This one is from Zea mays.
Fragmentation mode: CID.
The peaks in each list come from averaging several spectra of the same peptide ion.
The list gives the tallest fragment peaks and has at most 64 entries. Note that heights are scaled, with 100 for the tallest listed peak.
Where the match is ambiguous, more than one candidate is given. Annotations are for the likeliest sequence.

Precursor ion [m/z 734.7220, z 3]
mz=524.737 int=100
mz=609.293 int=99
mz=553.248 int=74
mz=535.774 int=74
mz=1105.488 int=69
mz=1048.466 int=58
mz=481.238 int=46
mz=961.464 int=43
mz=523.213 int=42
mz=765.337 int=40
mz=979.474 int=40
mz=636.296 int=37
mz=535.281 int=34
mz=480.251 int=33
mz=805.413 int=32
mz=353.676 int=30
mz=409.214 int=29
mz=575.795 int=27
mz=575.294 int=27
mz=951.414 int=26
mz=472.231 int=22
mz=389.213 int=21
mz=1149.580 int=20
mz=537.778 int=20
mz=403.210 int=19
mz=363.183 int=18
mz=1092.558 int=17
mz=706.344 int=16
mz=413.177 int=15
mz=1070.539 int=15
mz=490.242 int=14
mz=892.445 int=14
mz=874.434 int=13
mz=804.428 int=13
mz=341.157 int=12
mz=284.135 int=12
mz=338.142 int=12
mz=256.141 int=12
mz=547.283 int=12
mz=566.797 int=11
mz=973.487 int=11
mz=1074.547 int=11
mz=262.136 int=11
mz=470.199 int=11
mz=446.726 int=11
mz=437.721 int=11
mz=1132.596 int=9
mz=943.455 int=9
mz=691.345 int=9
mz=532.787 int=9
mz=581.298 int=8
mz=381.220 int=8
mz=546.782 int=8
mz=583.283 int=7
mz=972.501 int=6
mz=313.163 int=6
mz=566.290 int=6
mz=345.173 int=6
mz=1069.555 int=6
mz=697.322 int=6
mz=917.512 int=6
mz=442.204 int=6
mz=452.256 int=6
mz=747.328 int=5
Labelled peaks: {"547.283": "y5", "973.487": "y9", "1070.539": "y10", "535.774": "y10²⁺", "691.345": "b8", "804.428": "b9", "917.512": "b10", "1132.596": "b12", "566.797": "b12²⁺"}
Call: GGGPTHLAILSQPPDTIN[Deamidated]GSIR
Chance of being right: 90%
Formula: C95H156N28O32
Calculated mass: 2201.1440 Da
Cleavages seen: 6 of 21
Source protein: Phosphoenolpyruvate carboxylase 1 (PEP1, P04711)
Protein positions: 648-669
Protein's organism: Zea mays